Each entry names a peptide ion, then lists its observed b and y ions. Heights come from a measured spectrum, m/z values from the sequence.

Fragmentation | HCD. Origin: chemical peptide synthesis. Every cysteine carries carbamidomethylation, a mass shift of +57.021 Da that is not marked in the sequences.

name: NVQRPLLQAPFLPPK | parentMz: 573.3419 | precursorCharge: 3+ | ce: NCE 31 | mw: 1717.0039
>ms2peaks
147.113 | 5.6 (y1)
171.113 | 2.1 (y3^2)
214.119 | 12.9 (b2)
244.166 | 11.1 (y2)
341.218 | 100.0 (y3)
342.177 | 1.7 (b3)
349.715 | 25.8 (y6^2)
354.711 | 2.9 (b6^2)
385.234 | 2.3 (y7^2)
411.253 | 6.0 (b7^2)
454.302 | 8.9 (y4)
475.283 | 9.4 (b8^2)
498.278 | 5.7 (b4)
510.801 | 7.5 (b9^2)
559.327 | 1.2 (b10^2)
601.371 | 4.7 (y5)
688.924 | 6.7 (y12^2)
698.424 | 46.4 (y6)
708.415 | 17.9 (b6)
752.954 | 55.8 (y13^2)
769.461 | 17.4 (y7)
802.488 | 5.5 (y14^2)
821.499 | 20.2 (b7)
897.519 | 9.3 (y8)
949.558 | 6.7 (b8)
1020.595 | 11.5 (b9)
1220.740 | 2.3 (y11)
1264.716 | 0.9 (b11)
$$$$

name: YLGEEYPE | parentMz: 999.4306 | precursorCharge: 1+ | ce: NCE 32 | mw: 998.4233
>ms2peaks
148.060 | 1.8 (y1)
245.113 | 100.0 (y2)
277.155 | 22.3 (b2)
334.176 | 15.0 (b3)
408.177 | 21.7 (y3)
463.219 | 13.0 (b4)
592.261 | 17.7 (b5)
755.325 | 4.7 (b6)
$$$$

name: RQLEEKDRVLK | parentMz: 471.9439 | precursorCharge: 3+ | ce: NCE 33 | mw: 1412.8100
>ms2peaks
147.113 | 52.4 (y1)
258.187 | 8.8 (y4^2)
260.197 | 11.5 (y2)
264.150 | 1.3 (b4^2)
285.167 | 34.4 (b2)
315.700 | 4.0 (y5^2)
359.265 | 1.9 (y3)
379.748 | 17.3 (y6^2)
392.719 | 0.8 (b6^2)
398.251 | 50.8 (b3)
444.269 | 20.4 (y7^2)
450.233 | 9.9 (b7^2)
508.790 | 1.3 (y8^2)
515.366 | 17.8 (y4)
527.294 | 96.6 (b4)
528.283 | 100.0 (b8^2)
565.332 | 3.0 (y9^2)
577.817 | 50.7 (b9^2)
630.393 | 62.3 (y5)
634.359 | 85.2 (b10^2)
656.336 | 46.0 (b5)
758.488 | 24.4 (y6)
784.431 | 4.0 (b6)
887.531 | 14.9 (y7)
899.458 | 11.4 (b7)
1016.573 | 4.6 (y8)
1129.658 | 2.4 (y9)
$$$$

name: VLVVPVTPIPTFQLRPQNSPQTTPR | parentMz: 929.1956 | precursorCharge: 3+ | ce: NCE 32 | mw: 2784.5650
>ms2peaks
175.119 | 4.7 (y1)
213.160 | 50.1 (b2)
272.172 | 1.7 (y2)
312.228 | 44.6 (b3)
411.297 | 4.3 (b4)
697.879 | 1.2 (y12^2)
699.378 | 2.3 (y6)
708.465 | 1.1 (b7)
934.492 | 19.2 (y16^2)
991.034 | 2.1 (y17^2)
1039.561 | 36.2 (y18^2)
1090.085 | 14.5 (y19^2)
1125.565 | 4.2 (y10)
1139.619 | 7.0 (y20^2)
1188.145 | 100.0 (y21^2)
1237.679 | 4.5 (y22^2)
1281.666 | 1.2 (y11)
1287.214 | 2.2 (y23^2)
$$$$

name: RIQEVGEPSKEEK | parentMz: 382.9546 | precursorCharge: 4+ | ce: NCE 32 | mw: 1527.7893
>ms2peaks
147.113 | 10.6 (y1)
199.629 | 5.2 (b3^2)
239.797 | 1.3 (y6^3)
264.150 | 1.2 (b4^2)
270.192 | 68.7 (b2)
276.155 | 12.9 (y2)
310.666 | 1.3 (y5^2)
334.842 | 0.4 (y9^3)
359.193 | 100.0 (y6^2)
398.251 | 48.1 (b3)
405.198 | 10.7 (y3)
452.225 | 14.3 (y8^2)
501.759 | 6.2 (y9^2)
527.294 | 68.0 (b4)
533.293 | 12.5 (y4)
566.280 | 0.8 (y10^2)
620.325 | 29.7 (y5)
626.362 | 0.7 (b5)
630.309 | 2.6 (y11^2)
683.383 | 0.9 (b6)
717.378 | 83.0 (y6)
846.420 | 1.0 (y7)
903.442 | 11.5 (y8)
$$$$

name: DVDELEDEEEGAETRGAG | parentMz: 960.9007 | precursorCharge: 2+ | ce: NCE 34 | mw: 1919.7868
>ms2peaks
204.098 | 3.5 (y3)
215.103 | 72.0 (b2)
330.130 | 92.3 (b3)
360.199 | 19.0 (y4)
459.172 | 69.3 (b4)
461.247 | 79.2 (y5)
572.256 | 17.7 (b5)
590.289 | 35.5 (y6)
661.326 | 19.8 (y7)
718.348 | 100.0 (y8)
847.390 | 69.5 (y9)
976.433 | 62.4 (y10)
1105.476 | 54.2 (y11)
1203.453 | 6.8 (b10)
1220.503 | 70.8 (y12)
1331.512 | 16.5 (b12)
1349.545 | 59.6 (y13)
1462.629 | 14.0 (y14)
$$$$

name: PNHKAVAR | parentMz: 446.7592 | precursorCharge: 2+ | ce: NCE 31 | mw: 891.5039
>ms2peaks
175.119 | 27.1 (y1)
212.103 | 23.0 (b2)
246.156 | 7.8 (y2)
272.682 | 3.5 (y5^2)
341.211 | 83.6 (y6^2)
345.224 | 14.8 (y3)
349.162 | 17.7 (b3)
398.233 | 47.8 (y7^2)
416.262 | 98.1 (y4)
477.257 | 4.0 (b4)
544.357 | 100.0 (y5)
548.294 | 2.1 (b5)
647.362 | 1.5 (b6)
681.415 | 72.2 (y6)
718.399 | 1.7 (b7)
795.458 | 20.2 (y7)
$$$$

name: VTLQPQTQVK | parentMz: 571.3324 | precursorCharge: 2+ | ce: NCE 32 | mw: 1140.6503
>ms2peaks
147.113 | 15.2 (y1)
201.123 | 23.9 (b2)
350.703 | 7.5 (y6^2)
442.266 | 5.0 (b4)
475.287 | 6.1 (y4)
700.399 | 100.0 (y6)
828.457 | 7.2 (y7)
941.541 | 12.5 (y8)
$$$$

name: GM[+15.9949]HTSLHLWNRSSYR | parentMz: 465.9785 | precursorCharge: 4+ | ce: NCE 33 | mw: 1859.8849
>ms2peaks
175.119 | 23.4 (y1)
205.064 | 2.9 (b2)
338.182 | 2.8 (y2)
361.189 | 3.7 (y8^3)
390.677 | 5.4 (b7^2)
391.699 | 7.7 (y6^2)
406.876 | 21.0 (y9^3)
425.214 | 3.8 (y3)
473.581 | 4.2 (y11^3)
484.738 | 68.8 (y7^2)
507.264 | 10.8 (y12^3)
512.246 | 7.4 (y4)
541.281 | 100.0 (y8^2)
552.950 | 11.9 (y13^3)
609.810 | 31.2 (y9^2)
666.352 | 13.5 (y10^2)
675.330 | 3.8 (b11^2)
709.868 | 23.3 (y11^2)
760.392 | 30.6 (y12^2)
$$$$

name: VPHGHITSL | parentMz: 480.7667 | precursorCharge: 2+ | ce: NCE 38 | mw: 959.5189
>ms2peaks
110.071 | 29.7 (imm. H)
132.102 | 57.7 (y1)
197.128 | 27.0 (b2)
219.134 | 100.0 (y2)
264.638 | 27.0 (b5^2)
320.182 | 10.0 (y3)
321.180 | 8.5 (b6^2)
334.187 | 16.9 (b3)
371.703 | 4.1 (b7^2)
382.706 | 4.6 (y7^2)
391.209 | 21.7 (b4)
431.233 | 8.7 (y8^2)
528.268 | 91.4 (b5)
570.325 | 7.9 (y5)
627.346 | 10.0 (y6)
641.352 | 15.7 (b6)
764.405 | 17.6 (y7)
861.458 | 4.9 (y8)
$$$$

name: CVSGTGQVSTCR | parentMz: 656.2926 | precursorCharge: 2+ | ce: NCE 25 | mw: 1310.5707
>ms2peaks
175.119 | 3.3 (y1)
260.106 | 48.3 (b2)
335.150 | 4.2 (y2)
347.138 | 18.7 (b3)
404.160 | 2.4 (b4)
436.197 | 8.0 (y3)
505.208 | 5.8 (b5)
523.229 | 26.5 (y4)
526.743 | 9.2 (y10^2)
576.277 | 3.6 (y11^2)
622.298 | 15.6 (y5)
690.288 | 3.6 (b7)
750.356 | 5.8 (y6)
789.356 | 7.8 (b8)
807.378 | 32.8 (y7)
908.425 | 11.1 (y8)
965.447 | 24.1 (y9)
1052.479 | 100.0 (y10)
1151.547 | 2.2 (y11)
$$$$